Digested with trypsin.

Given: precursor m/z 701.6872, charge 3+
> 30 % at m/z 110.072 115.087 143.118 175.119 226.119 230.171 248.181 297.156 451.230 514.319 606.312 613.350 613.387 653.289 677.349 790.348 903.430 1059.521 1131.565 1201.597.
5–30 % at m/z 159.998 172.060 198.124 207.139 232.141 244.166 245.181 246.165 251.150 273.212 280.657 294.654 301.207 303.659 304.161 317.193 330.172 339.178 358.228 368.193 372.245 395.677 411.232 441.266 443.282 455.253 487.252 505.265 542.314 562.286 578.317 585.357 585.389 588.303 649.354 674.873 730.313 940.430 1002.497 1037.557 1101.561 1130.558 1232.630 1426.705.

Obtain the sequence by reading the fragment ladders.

Precursor neutral mass is 2102.040 Da (m/z 701.6872, charge state 3+).

y series, reading in from the C-terminus, initial value water plus a proton (19.018):
y1 175.119: +156.101 = R
y2 304.161: +129.042 = E
y3 451.230: +147.069 = F
y5 653.289: +202.059 = maybe A + M, or D + S; order not shown
y6 790.348: +137.059 = H
y7 903.430: +113.082 = L/I
y8 1002.497: +99.067 = V
y9 1059.521: +57.024 = G
y10 1130.558: +71.037 = A
y11 1201.597: +71.039 = A
y13 1426.705: +225.108 = maybe P + Q; order not shown
MH+ exceeds the last y ion by 676.34, corresponding to an unassigned stretch

The b ions, taken from the N-terminus, build up from a proton (1.007):
b1 301.207: +300.200 = A with the terminal +229.16
b2 358.228: +57.021 = G
b3 505.265: +147.037 = M(+15.99)
b4 606.312: +101.047 = T
b5 677.349: +71.037 = A
b 1101.561: +424.212 = an unassigned stretch

Result: [TMT6plex]-AGM[Oxidation]TA[225.108]AAGVLH[202.059]FER, incomplete where a mass is shown. Any L could be I.

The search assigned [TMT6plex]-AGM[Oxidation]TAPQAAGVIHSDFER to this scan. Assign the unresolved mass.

The gap of 225.108 is PQ, calculated 225.111.
The gap of 202.059 is SD, calculated 202.059.
The whole peptide comes to 2102.042 Da, against 2102.040 measured.

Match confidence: 0.99
Peak labels:
110.072  Imm-H
175.119  y1+
226.119  y3++
230.171  intact tag
251.150  int IH
273.212  a1+
297.156  int APQ
301.207  b1+
304.161  y2+
358.228  b2+
368.193  int APQA
395.677  y6++
441.266  b3-CH4SO+
451.230  y3+
487.252  b3-H2O+
505.265  b3+
542.314  b4-CH4SO+
578.317  a4+
588.303  b4-H2O+
606.312  b4+
613.350  b5-CH4SO+
649.354  a5+
653.289  y5+
677.349  b5+
790.348  y6+
903.430  y7+
1002.497  y8+
1037.557  b10-CH4SO+
1059.521  y9+
1101.561  b10+
1130.558  y10+
1131.565  y10+ 13C
1201.597  y11+
1426.705  y13+